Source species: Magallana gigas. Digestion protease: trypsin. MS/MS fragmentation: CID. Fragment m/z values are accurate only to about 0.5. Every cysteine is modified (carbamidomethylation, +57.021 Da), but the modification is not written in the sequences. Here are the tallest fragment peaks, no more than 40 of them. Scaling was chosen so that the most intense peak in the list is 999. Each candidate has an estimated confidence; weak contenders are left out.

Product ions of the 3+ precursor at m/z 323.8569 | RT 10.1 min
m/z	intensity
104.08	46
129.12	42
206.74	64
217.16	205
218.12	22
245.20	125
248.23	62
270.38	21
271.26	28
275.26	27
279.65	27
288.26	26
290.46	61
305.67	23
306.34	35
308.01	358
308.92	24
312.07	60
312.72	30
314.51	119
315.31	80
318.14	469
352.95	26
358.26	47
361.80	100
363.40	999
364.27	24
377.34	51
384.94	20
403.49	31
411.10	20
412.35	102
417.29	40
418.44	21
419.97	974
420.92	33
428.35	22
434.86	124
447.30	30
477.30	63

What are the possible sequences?
1) MLGQKPPAK (99%)

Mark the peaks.
217.16 a2
245.20 b2
318.14 parent-H2O^3
363.40 y7^2
412.35 y4 or b8^2
419.97 y8^2

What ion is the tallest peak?
The ion y7^2 accounts for m/z 363.40: the last 7 residues (GQKPPAK), charge 2+.

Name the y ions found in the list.
y7 and y8.

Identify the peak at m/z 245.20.
Ion b2 is the peak at m/z 245.20: the first 2 residues (ML), charge 1+.